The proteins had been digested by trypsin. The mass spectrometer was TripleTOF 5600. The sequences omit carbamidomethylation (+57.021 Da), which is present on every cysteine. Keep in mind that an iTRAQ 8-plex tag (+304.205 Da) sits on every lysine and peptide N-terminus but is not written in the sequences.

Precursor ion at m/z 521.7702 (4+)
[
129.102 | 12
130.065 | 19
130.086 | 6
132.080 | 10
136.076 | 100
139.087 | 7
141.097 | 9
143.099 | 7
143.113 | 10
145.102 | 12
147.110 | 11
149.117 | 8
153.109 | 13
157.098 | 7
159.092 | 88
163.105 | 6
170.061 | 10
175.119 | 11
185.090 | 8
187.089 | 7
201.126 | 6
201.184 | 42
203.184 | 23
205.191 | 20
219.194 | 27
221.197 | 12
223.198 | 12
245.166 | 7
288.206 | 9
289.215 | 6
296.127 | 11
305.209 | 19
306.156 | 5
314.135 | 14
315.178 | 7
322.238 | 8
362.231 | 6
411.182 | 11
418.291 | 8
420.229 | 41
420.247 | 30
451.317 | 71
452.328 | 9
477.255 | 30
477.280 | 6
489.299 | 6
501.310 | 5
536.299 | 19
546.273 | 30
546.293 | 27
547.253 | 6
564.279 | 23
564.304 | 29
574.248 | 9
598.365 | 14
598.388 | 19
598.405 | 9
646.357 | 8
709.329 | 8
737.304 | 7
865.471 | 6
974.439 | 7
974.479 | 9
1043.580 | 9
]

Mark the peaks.
451.32 [y1 +K]; 598.39 [y2 +F]; 420.25 [b1 +D]; 477.26 [b2 +G]; 564.30 [b3 +S]; 974.48 [b7]; 546.27 [b3-H2O]; 536.30 [a3]; 296.13 [int. PSE-H2O]; 314.14 [int. PSE]; 136.08 [Imm-Y]; 159.09 [Imm-W]

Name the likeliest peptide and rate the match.
DGSPPSEYYWFK (99%)

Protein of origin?
Junctional adhesion molecule A (F11R, Q2WGK2), residues 156 to 167.